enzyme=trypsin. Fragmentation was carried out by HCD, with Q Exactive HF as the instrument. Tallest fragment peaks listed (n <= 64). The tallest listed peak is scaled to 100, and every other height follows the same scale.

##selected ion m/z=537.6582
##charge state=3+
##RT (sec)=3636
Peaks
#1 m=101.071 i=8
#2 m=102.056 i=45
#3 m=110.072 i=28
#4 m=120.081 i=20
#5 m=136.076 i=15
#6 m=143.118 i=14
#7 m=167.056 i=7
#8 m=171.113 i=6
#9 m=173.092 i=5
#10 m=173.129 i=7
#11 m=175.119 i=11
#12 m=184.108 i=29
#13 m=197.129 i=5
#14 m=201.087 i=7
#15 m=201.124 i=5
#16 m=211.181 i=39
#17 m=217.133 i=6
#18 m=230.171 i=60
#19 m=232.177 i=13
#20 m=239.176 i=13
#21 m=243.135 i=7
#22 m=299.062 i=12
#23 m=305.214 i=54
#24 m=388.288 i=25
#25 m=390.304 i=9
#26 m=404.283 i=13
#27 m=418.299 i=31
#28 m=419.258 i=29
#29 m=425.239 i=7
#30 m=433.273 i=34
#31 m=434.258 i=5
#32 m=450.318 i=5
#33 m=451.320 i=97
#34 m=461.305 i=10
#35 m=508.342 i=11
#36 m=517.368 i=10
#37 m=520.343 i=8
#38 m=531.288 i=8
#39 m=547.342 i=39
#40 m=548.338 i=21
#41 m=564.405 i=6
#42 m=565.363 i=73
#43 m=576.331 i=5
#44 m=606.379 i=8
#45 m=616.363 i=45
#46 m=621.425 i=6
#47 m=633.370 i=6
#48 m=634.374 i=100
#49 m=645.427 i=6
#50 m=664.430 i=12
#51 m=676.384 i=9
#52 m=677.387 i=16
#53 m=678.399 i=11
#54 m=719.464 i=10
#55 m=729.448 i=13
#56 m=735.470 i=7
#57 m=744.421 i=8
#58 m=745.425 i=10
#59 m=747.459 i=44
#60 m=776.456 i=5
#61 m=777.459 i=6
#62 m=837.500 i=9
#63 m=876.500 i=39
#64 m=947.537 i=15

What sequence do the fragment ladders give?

For precursor m/z 537.6582 and charge 3+: neutral mass 1609.953 Da.

y ladder, starting at 19.018 for water plus a proton, read from the C-terminus:
y1 451.320: +432.302 = K(+304.21)
y2 565.363: +114.043 = N
y3 664.430: +99.067 = V
y4 735.470: +71.040 = A
The last y ion falls 875.49 short of MH+, which corresponds to an unresolved gap

Stepping through the b ions from the N-terminus, beginning from a proton (1.007):
b1 418.299: +417.292 = L/I with the terminal +304.21
b2 547.342: +129.043 = E
b3 634.374: +87.032 = S
b4 747.459: +113.085 = L/I
b5 876.500: +129.041 = E
b6 947.537: +71.037 = A
End of the b ladder to MH+ - H2O: 645.41 = an unresolved gap

Matched peptide: (+304.21)-LESIEAVNK(+304.21). Calculated mass: 1609.954 Da. Telling L from I takes more than these masses.

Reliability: high
Labelled peaks:
- immonium E, 102.06
- AV-CO internal, 143.12
- AV internal, 171.11
- EA-CO internal, 173.09
- SI-CO internal, 173.13
- EA internal, 201.09
- SI internal, 201.12
- IE internal, 243.14
- intact tag, 305.21
- a1, 390.30
- b1, 418.30
- y1, 451.32
- b2, 547.34
- y2-NH3, 548.34
- y2, 565.36
- a3, 606.38
- b3-H2O, 616.36
- b3, 634.37
- y3, 664.43
- a4, 719.46
- b4-H2O, 729.45
- y4, 735.47
- b4, 747.46
- b5, 876.50
- b6, 947.54